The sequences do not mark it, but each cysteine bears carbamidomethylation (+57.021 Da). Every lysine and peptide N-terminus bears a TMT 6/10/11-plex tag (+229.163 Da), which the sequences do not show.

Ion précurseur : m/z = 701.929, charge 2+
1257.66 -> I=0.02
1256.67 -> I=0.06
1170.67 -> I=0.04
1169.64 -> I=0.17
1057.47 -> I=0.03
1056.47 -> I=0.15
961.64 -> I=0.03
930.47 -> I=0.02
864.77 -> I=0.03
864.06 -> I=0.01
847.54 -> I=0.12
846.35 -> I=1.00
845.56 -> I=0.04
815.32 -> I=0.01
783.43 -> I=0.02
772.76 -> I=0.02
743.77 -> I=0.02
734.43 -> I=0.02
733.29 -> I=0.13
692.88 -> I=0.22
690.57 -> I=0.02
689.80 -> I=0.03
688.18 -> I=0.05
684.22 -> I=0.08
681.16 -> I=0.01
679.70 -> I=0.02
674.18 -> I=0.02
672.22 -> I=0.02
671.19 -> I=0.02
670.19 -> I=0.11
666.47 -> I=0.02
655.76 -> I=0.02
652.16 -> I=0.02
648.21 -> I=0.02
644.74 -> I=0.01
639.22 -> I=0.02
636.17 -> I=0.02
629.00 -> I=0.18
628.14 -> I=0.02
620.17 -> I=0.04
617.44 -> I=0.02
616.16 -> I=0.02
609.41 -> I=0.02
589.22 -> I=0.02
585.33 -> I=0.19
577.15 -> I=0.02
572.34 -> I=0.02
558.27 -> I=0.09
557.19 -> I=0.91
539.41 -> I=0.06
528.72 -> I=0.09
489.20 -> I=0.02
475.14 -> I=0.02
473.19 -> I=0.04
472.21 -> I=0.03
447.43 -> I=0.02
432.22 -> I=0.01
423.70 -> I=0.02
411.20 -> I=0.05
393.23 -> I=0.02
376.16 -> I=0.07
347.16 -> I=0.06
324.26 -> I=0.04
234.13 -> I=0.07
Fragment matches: 234.13 is y_2+, 347.16 is y_3+, 473.19 is b_3+, 557.19 is y_5+, 558.27 is y_5+ isotope, 620.17 is b_4+, 670.19 is y_6+, 671.19 is y_6+ isotope, 692.88 is precursor-H2O++, 733.29 is b_5+, 734.43 is b_5+ isotope, 783.43 is y_7+, 846.35 is b_6+, 847.54 is b_6+ isotope, 930.47 is y_8+, 1056.47 is b_8+, 1057.47 is b_8+ isotope, 1169.64 is b_9+, 1170.67 is b_9+ isotope, 1256.67 is b_10+, 1257.66 is b_10+ isotope
Ranked matches:
* TAAFLLPILSQ (confidence 99%)
PTMs: only the fixed ones
Elemental formula: C64[13C]4H112N13[15N]O17
Calculated monoisotopic mass: 1401.8434 Da
Matched intensity: 69%
Cleavages seen: 7 of 10
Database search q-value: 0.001
Specificity: one end was not made by the enzyme
Stretches of unproven order: T1-A3, P7-I8

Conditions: The material is from Homo sapiens. Protein digestion was performed with trypsin. Fragmentation | CID. Fragment m/z values are accurate only to about 0.5.